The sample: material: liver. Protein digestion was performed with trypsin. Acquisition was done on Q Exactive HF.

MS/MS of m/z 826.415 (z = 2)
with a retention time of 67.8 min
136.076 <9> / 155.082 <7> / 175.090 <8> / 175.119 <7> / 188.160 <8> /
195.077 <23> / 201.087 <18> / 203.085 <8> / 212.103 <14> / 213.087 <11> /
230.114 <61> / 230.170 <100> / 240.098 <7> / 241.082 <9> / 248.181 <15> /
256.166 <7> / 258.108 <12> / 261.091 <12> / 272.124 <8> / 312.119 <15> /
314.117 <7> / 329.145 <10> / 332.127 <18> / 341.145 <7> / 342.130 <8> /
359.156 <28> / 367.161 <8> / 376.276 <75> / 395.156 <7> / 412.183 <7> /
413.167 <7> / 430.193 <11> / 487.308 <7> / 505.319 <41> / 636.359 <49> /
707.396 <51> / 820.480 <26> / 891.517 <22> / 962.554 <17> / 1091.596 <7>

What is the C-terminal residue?
Lysine (K).

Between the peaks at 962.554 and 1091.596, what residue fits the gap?
The gap comes to 129.042. The residue that fits is glutamate (E), residue mass 129.043.

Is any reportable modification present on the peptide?
Yes, list a TMT 6/10/11-plex tag on K13.

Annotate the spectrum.
376.28 → y(1)
505.32 → y(2)
636.36 → y(3)
707.40 → y(4)
820.48 → y(5)
891.52 → y(6)
962.55 → y(7)
1091.60 → y(8)
230.11 → b(2)
359.16 → b(3)
430.19 → b(4)
487.31 → y(2)-H2O
212.10 → b(2)-H2O
213.09 → b(2)-NH3
341.15 → b(3)-H2O
342.13 → b(3)-NH3
412.18 → b(4)-H2O
413.17 → b(4)-NH3
175.09 → internal AM-CO
201.09 → internal EA
203.09 → internal AM
240.10 → internal QE-H2O
256.17 → internal AAL
258.11 → internal QE
261.09 → internal ME
272.12 → internal EAA
314.12 → internal EAM-H2O
329.15 → internal QEA
332.13 → internal EAM
230.17 → tag ion

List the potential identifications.
TQEAMEAALAMEK(tmt)
Match probability: 0.99

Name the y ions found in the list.
y1, y2, y3, y4, y5, y6, y7 and y8.

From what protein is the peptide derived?
Ferritin light chain 1 (Ftl1, P29391), residues 93 to 105; it is shared, with other genes numbering 5.

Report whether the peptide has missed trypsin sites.
None present.

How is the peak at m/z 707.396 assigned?
The peak at m/z 707.396 comes from y(4), that is, the last 4 residues (AMEK), charge 1+.